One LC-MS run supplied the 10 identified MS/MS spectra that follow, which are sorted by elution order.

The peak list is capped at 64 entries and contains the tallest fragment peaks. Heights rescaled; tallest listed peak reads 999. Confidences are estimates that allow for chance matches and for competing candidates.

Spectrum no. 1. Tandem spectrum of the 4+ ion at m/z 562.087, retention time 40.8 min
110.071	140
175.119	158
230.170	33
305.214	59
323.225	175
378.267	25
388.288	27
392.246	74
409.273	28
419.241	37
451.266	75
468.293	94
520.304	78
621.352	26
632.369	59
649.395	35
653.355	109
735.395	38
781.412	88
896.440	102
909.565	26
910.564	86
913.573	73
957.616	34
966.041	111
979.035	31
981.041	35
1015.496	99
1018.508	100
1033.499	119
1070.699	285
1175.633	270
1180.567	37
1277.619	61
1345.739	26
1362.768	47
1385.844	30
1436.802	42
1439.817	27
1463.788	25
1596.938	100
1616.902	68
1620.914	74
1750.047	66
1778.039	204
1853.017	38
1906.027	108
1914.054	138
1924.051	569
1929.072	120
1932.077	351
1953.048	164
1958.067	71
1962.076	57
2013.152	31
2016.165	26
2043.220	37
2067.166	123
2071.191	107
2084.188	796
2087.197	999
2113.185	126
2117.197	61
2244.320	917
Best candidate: (+304.21)-STRPNSLDIGK(+304.21)PPVR, 0.99
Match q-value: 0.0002
Marked peaks: 175.119 (y1), 305.214 (intact tag), 392.246 (b1), 451.266 (y4-NH3), 468.293 (y4), 632.369 (b3-NH3), 649.395 (b3), 957.616 (y6), 1070.699 (y7), 1175.633 (b8), 1345.739 (b10), 1385.844 (y10), 1596.938 (y12), 1750.047 (a11), 1778.039 (b11)

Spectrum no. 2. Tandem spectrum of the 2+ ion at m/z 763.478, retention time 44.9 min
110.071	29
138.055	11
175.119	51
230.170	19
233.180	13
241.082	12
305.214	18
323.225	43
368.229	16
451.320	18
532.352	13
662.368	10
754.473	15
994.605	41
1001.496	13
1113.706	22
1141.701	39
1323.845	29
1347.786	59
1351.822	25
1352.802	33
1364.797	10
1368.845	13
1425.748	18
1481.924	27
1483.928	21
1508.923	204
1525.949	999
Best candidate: (+304.21)-ARPLGQTLPLR, 0.90
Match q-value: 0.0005
Marked peaks: 175.119 (y1), 305.214 (intact tag), 368.229 (y3-NH3), 532.352 (b2), 754.473 (parent-H2O++), 994.605 (y9), 1113.706 (a8), 1141.701 (b8), 1525.949 (parent)

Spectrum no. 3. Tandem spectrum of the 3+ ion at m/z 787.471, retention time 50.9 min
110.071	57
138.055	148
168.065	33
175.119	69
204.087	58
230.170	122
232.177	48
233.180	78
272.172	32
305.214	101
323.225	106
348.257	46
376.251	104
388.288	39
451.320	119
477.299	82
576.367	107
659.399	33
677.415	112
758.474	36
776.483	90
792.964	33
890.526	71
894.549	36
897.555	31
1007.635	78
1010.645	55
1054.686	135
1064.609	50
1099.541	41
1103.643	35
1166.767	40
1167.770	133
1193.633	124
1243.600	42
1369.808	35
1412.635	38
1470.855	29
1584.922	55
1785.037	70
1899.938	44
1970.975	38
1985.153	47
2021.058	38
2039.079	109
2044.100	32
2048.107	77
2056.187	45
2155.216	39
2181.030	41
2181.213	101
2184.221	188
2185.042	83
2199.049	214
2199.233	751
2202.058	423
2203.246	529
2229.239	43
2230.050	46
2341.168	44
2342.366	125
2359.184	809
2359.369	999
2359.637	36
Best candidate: (+304.21)-ATVTVNTSDLGNK(+304.21)K(+304.21), 0.99
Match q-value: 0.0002
Marked peaks: 305.214 (intact tag), 348.257 (a1), 376.251 (b1), 451.320 (y1), 477.299 (b2), 576.367 (b3), 659.399 (b4-H2O), 677.415 (b4), 758.474 (b5-H2O), 776.483 (b5), 792.964 (y9++), 890.526 (b6), 1054.686 (y4), 1167.770 (y5), 1193.633 (b9), 1584.922 (y9), 1785.037 (y11), 1985.153 (y13)

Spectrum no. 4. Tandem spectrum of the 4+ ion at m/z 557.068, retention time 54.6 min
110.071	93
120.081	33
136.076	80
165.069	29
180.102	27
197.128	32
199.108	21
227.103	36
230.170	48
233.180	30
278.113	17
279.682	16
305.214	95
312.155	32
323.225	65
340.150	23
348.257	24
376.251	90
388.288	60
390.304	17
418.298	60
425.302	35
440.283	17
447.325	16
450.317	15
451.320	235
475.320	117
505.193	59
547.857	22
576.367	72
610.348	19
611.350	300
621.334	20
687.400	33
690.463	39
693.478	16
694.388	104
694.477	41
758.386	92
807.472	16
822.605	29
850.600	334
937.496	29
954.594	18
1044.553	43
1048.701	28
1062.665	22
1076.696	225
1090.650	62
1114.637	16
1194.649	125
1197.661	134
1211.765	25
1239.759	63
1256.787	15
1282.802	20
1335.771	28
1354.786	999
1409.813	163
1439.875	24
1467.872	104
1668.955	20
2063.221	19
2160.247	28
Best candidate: (+304.21)-LK(+304.21)PEYDIM(+15.99)C(+57.02)K(+304.21), 0.99
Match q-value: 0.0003
Marked peaks: 136.076 (immonium Y), 199.108 (int. PE-CO), 227.103 (int. PE), 305.214 (intact tag), 390.304 (a1), 418.298 (b1), 451.320 (y1), 505.193 (int. PEYD), 611.350 (y2), 694.388 (y3-CH4SO), 758.386 (y3), 807.472 (y4-CH4SO), 822.605 (a2), 850.600 (b2), 1048.701 (a4), 1076.696 (b4), 1211.765 (a5), 1239.759 (b5), 1354.786 (b6), 1439.875 (a7), 1467.872 (b7)

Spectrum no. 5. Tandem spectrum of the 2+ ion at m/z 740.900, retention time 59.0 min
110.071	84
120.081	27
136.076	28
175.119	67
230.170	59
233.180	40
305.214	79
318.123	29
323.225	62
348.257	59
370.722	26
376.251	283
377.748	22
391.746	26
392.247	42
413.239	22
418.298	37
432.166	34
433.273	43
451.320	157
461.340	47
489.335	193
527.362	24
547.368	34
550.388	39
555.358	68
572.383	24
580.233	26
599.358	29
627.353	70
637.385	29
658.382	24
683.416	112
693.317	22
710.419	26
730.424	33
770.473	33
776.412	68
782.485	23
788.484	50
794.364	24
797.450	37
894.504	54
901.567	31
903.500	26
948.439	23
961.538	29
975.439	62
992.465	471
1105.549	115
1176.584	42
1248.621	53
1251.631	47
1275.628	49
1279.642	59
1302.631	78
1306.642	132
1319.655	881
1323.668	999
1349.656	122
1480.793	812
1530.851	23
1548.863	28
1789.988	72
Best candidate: (+304.21)-AIPTTIMNC(+57.02)R, 0.99
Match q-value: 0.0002
Marked peaks: 175.119 (y1), 305.214 (intact tag), 318.123 (y2-NH3), 348.257 (a1), 376.251 (b1), 413.239 (int. IPTT), 432.166 (y3-NH3), 461.340 (a2), 489.335 (b2), 580.233 (y4), 693.317 (y5), 770.473 (b5-H2O), 788.484 (b5), 794.364 (y6), 901.567 (b6), 975.439 (y8-NH3), 992.465 (y8), 1105.549 (y9), 1480.793 (parent)

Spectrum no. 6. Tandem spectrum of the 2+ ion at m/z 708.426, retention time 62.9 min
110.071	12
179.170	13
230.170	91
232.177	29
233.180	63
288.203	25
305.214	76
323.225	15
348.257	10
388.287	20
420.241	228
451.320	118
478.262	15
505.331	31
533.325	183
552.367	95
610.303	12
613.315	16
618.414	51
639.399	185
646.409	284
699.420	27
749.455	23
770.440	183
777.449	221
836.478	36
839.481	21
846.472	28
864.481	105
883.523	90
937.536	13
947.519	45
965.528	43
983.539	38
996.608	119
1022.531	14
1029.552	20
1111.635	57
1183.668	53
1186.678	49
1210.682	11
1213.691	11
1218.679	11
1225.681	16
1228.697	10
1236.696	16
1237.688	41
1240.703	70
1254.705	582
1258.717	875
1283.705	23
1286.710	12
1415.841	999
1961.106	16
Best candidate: (+304.21)-DLLMSTK(+304.21), 0.99
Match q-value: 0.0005
Marked peaks: 305.214 (intact tag), 420.241 (b1), 451.320 (y1), 505.331 (a2), 533.325 (b2), 552.367 (y2), 618.414 (a3), 639.399 (y3), 646.409 (b3), 699.420 (parent-H2O++), 749.455 (a4), 770.440 (y4), 777.449 (b4), 846.472 (b5-H2O), 864.481 (b5), 883.523 (y5), 937.536 (a6), 947.519 (b6-H2O), 965.528 (b6), 996.608 (y6), 1415.841 (parent)

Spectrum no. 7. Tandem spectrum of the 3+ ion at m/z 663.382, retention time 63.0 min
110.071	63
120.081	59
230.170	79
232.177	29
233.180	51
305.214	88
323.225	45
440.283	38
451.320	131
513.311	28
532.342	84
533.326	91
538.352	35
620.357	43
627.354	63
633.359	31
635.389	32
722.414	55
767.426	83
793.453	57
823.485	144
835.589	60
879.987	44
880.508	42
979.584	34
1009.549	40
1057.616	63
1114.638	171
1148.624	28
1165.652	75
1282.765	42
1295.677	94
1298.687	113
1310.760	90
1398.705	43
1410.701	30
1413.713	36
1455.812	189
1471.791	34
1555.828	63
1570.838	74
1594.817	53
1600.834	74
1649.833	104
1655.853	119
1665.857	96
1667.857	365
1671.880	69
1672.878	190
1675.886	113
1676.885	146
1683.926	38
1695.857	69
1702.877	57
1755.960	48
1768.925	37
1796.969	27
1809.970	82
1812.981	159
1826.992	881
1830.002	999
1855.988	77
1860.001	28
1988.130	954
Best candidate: (+304.21)-LDSFLERPSTSK(+304.21), 0.90
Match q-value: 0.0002
Marked peaks: 120.081 (immonium F), 305.214 (intact tag), 451.320 (y1), 533.326 (b2), 538.352 (y2), 620.357 (b3), 767.426 (b4), 823.485 (y5), 880.508 (b5), 979.584 (y6), 1009.549 (b6), 1148.624 (b7-NH3), 1165.652 (b7), 1455.812 (y10), 1570.838 (y11), 1988.130 (parent)

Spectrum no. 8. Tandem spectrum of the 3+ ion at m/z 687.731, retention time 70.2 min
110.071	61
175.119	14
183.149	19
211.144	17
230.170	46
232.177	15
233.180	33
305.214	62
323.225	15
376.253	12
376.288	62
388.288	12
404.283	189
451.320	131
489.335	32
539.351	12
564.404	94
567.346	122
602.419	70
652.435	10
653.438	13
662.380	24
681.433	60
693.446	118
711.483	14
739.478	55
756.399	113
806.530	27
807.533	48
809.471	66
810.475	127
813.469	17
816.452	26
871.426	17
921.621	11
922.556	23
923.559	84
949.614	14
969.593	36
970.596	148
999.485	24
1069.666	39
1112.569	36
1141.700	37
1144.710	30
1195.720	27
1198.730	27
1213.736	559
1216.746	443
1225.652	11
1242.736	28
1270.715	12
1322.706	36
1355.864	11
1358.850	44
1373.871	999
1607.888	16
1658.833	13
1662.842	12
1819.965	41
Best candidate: (+304.21)-ALLHPLLQDPIEQNR, 0.90
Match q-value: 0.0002
Marked peaks: 110.071 (immonium H), 175.119 (y1), 305.214 (intact tag), 376.253 (b1), 489.335 (b2), 602.419 (b3), 711.483 (a4), 739.478 (b4), 756.399 (y6), 871.426 (y7), 921.621 (a6), 949.614 (b6), 999.485 (y8), 1112.569 (y9), 1225.652 (y10), 1322.706 (y11)

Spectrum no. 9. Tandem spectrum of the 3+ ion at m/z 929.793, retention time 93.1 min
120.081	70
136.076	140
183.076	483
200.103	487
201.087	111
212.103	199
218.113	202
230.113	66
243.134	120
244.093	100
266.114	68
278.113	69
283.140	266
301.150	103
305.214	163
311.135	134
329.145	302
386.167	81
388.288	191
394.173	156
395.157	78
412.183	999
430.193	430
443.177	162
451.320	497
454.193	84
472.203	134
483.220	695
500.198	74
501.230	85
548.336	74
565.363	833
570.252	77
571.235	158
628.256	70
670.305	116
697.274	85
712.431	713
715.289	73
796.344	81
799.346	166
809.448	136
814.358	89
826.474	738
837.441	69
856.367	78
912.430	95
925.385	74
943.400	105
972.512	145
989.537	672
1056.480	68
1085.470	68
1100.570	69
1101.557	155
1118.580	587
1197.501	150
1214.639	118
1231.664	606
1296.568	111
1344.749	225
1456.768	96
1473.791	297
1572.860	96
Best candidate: (+42.01)-SAQTASGPTEDQVEILEYNFNK(+304.21), 0.99
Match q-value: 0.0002
Marked peaks: 120.081 (immonium F), 136.076 (immonium Y), 183.076 (b2-H2O), 200.103 (int. AQ), 201.087 (b2), 212.103 (int. QT-H2O), 230.113 (int. QT), 243.134 (int. EI), 244.093 (int. DQ), 278.113 (int. YN), 301.150 (a3), 305.214 (intact tag), 311.135 (b3-H2O), 329.145 (b3), 412.183 (b4-H2O), 430.193 (b4), 443.177 (int. PTED), 451.320 (y1), 472.203 (int. EDQV), 483.220 (b5-H2O), 501.230 (b5), 548.336 (y2-NH3), 565.363 (y2), 570.252 (b6-H2O), 571.235 (b6-NH3), 628.256 (b7-NH3), 670.305 (int. PTEDQV), 712.431 (y3), 809.448 (y4-NH3), 826.474 (y4), 972.512 (y5-NH3), 989.537 (y5), 1101.557 (y6-NH3), 1118.580 (y6), 1197.501 (b12-H2O), 1214.639 (y7-NH3), 1231.664 (y7), 1296.568 (b13-H2O), 1344.749 (y8), 1456.768 (y9-NH3), 1473.791 (y9), 1572.860 (y10)

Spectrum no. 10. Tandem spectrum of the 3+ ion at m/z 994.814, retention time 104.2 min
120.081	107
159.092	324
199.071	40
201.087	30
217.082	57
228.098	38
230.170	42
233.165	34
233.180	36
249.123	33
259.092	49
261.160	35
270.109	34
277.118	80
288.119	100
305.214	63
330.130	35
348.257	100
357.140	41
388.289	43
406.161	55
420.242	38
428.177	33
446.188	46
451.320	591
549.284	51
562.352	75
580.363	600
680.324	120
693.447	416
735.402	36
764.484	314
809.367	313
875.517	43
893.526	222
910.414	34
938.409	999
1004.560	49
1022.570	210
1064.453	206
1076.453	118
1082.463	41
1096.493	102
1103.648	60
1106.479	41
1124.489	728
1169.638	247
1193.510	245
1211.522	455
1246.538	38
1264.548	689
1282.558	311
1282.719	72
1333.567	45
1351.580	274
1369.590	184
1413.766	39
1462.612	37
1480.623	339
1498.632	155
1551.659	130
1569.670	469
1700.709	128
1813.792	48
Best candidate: (+304.21)-DEMEEWSASEAMLFEEALEK(+304.21), 0.99
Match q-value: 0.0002
Marked peaks: 120.081 (immonium F), 159.092 (immonium W), 199.071 (int. SE-H2O), 201.087 (int. EA), 217.082 (int. SE), 233.165 (int. LF-CO), 249.123 (int. FE-CO), 259.092 (int. EE), 261.160 (int. LF), 270.109 (int. ASE-H2O), 277.118 (int. FE), 288.119 (int. ASE), 305.214 (intact tag), 330.130 (int. EEA), 406.161 (int. FEE), 420.242 (b1), 451.320 (y1), 549.284 (b2), 562.352 (y2-H2O), 580.363 (y2), 680.324 (b3), 693.447 (y3), 764.484 (y4), 809.367 (b4), 875.517 (y5-H2O), 893.526 (y5), 910.414 (a5), 938.409 (b5), 1004.560 (y6-H2O), 1022.570 (y6), 1096.493 (a6), 1106.479 (b6-H2O), 1124.489 (b6), 1169.638 (y7), 1193.510 (b7-H2O), 1211.522 (b7), 1264.548 (b8-H2O), 1282.558 (b8), 1282.719 (y8), 1351.580 (b9-H2O), 1369.590 (b9), 1413.766 (y9), 1480.623 (b10-H2O), 1498.632 (b10), 1551.659 (b11-H2O), 1569.670 (b11), 1700.709 (b12), 1813.792 (b13)

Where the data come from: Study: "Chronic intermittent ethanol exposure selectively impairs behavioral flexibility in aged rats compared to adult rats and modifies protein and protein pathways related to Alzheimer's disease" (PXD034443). Sample from Rattus norvegicus. Sample conditions: material: hippocampus; time: aged (70 weeks old at start); tmt mix: ethanol gavage and water gavage rats; fraction: 11. Proteolysis: trypsin. Mass spectrometer used: Q Exactive HF.